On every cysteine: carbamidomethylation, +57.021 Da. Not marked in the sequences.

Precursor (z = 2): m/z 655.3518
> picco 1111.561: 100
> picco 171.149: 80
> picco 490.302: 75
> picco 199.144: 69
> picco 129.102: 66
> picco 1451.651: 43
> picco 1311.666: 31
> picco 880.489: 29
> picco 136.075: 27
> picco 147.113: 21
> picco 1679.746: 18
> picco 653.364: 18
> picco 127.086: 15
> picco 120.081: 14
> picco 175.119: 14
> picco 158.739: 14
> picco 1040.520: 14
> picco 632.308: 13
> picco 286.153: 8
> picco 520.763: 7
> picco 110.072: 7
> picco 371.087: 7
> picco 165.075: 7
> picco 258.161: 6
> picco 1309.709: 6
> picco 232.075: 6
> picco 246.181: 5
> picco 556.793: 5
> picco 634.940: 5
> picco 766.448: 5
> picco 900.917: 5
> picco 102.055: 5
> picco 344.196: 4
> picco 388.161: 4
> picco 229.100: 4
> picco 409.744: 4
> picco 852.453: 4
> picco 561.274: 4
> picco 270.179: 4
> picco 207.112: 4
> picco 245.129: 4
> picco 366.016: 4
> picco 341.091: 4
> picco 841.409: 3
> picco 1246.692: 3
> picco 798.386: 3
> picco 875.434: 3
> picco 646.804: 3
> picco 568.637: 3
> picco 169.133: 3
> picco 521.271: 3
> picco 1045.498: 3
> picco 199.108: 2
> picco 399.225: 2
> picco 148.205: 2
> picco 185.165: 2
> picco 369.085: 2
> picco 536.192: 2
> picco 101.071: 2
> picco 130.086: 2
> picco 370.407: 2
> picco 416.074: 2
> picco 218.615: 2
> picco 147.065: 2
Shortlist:
* VVACNLYPFVK: 0.99
Elemental formula: C62H96N14O15S | Calculated monoisotopic mass: 1308.6900 Da | Matched intensity: 66% | Cleavages seen: 8 of 10 | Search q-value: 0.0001 | Protein: Bifunctional purine biosynthesis protein ATIC (ATIC, P31939) | Residues: 98-108 | Taxon: Homo sapiens | Order taken from the database: P8-F9
Ions assigned: 147.11 [y1], 246.18 [y2], 490.30 [y4], 653.36 [y5], 766.45 [y6], 880.49 [y7], 1040.52 [y8], 520.76 [y8^2], 1111.56 [y9], 199.14 [b2], 270.18 [b3], 129.10 [y1-18], 130.09 [y1-17], 171.15 [a2], 232.08 [int AC], 245.13 [int PF], 344.20 [int PFV], 521.27 [int LYPF], 120.08 [immonium F], 136.08 [immonium Y]

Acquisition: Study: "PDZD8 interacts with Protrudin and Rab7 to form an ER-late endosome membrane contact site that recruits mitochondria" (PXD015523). The biological source of the sample is Homo sapiens. Sample conditions: strain: HCT116; material: cells; treatment: DSP crosslinking; extract: immunoprecipitation, on-bead tryptic digest. The digest was prepared with trypsin. The data come from Q Exactive Plus. Fragment m/z values are singly charged equivalents where a charge could be assigned, and as recorded otherwise.